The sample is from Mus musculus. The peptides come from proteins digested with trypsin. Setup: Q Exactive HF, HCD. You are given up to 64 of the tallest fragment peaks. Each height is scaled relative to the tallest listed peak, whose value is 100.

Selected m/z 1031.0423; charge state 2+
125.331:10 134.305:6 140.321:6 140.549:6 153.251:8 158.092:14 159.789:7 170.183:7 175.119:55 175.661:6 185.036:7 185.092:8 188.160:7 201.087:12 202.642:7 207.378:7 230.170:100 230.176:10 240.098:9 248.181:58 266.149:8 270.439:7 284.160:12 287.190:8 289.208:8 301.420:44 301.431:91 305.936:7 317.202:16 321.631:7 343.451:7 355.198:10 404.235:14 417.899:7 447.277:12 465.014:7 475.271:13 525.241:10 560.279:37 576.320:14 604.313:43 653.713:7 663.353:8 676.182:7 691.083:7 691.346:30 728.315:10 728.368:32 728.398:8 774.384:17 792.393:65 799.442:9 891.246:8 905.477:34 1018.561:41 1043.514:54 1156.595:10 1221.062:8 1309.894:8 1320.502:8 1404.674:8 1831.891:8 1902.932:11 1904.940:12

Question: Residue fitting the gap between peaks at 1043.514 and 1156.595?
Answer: A residue mass of 113.084, that of leucine or isoleucine (L/I), matches the observed gap of 113.081.

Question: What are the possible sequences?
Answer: [TMT6plex]-SSAESTLLPSVAEQQER (confidence 99%)

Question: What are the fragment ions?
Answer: 175.119 = y(1) +R; 560.279 = y(4) +QQE; 1043.514 = y(9); 1156.595 = y(10) +L; 317.202 = b(1) +[TMT6plex]-S; 404.235 = b(2) +S; 475.271 = b(3) +A; 604.313 = b(4) +E; 691.346 = b(5) +S; 792.393 = b(6) +T; 905.477 = b(7) +L; 1018.561 = b(8) +L; 158.092 = y(1)-NH3; 774.384 = b(6)-H2O; 289.208 = a(1); 447.277 = a(3); 576.320 = a(4); 663.353 = a(5); 185.092 = int(PS); 201.087 = int(AE); 266.149 = int(PSV-H2O); 284.160 = int(PSV); 355.198 = int(PSVA); 230.170 = cleaved tag